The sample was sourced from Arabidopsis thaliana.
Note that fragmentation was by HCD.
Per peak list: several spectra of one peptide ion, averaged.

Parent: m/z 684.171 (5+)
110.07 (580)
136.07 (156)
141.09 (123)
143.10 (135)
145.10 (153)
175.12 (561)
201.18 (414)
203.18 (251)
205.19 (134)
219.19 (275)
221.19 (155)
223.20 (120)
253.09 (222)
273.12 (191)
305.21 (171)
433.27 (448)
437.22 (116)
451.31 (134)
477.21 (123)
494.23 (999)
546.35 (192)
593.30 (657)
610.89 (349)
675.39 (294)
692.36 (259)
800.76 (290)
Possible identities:
1) (+304.21)-QIELK(+304.21)PGFLMEHDHDVGAVVVGFDR - high
PTMs: an iTRAQ 8-plex tag on the N-terminus and an iTRAQ 8-plex tag on K5; Monoisotopic mass: 3415.8172 Da; Stretches of unproven order: L4-K5, P6-V19, F23-D24
Labelled peaks: y1 = 175.12 | y3 = 437.22 | y4 = 494.23 | y5 = 593.30 | y6 = 692.36 | b1 = 433.27 | b2 = 546.35 | b3 = 675.39 | b5(2+) = 610.89 | y2-17 = 273.12 | y4-17 = 477.21 | internal HD = 253.09 | immonium H = 110.07 | whole tag = 305.21